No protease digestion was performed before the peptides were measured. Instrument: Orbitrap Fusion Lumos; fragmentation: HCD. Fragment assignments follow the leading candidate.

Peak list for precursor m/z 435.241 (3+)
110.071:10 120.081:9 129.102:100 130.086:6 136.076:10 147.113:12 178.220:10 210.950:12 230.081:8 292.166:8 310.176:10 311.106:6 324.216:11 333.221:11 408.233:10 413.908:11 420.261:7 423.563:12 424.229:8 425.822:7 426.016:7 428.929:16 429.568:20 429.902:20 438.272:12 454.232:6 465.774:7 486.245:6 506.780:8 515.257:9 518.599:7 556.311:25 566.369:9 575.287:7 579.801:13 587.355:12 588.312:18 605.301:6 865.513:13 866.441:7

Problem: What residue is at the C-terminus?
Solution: K, that is, lysine.

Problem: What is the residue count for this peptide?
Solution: The peptide is 10 residues long.

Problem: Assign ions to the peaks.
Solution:
147.113	y1
310.176	y2
438.272	y3
566.369	y4
333.221	y5^2
865.513	y7
506.780	y8^2
588.312	y9^2
292.166	b2
866.441	b7
129.102	y1-18
130.086	y1-17
420.261	y3-18
556.311	y9-64^2
579.801	y9-17^2
575.287	b5-64
413.908	p-64^3
429.568	p-17^3
136.076	Imm-Y
429.902	p-17^3 M+1

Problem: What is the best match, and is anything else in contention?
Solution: KYM[+15.9949]AEVKKYK (high)

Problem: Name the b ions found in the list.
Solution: b2 and b7.

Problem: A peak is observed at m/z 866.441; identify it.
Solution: m/z 866.441: b7, the first 7 residues (KYMAEVK), charge 1+.

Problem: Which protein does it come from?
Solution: Telomerase RNA component interacting RNase (TRIR, Q9BQ61), residues 152 to 161.

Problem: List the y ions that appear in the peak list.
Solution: y1, y2, y3, y4, y5, y7, y8 and y9.